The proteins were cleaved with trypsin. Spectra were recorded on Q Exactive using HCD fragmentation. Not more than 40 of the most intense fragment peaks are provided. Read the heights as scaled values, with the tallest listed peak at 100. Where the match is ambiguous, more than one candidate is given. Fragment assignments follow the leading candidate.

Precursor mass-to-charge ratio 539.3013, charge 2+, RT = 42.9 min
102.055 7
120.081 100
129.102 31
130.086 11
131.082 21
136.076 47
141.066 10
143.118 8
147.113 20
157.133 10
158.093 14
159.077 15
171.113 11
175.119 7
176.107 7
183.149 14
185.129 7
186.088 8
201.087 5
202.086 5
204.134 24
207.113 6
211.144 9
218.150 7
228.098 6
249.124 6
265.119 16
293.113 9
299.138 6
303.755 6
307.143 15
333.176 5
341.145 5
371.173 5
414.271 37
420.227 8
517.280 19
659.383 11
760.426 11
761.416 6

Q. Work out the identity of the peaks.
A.
147.113,y(1) +K
204.134,y(2) +G
414.271,y(4) +PI
760.426,y(8)
171.113,b(2) +LG
129.102,y(1)-H2O
130.086,y(1)-NH3
143.118,a(2)
131.082,internal TG-CO
141.066,internal TG-H2O
159.077,internal TG
183.149,internal PI-CO
211.144,internal PI
249.124,internal FT
120.081,immonium F

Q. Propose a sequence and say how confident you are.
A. LGFTGSTPIGK, probability 99%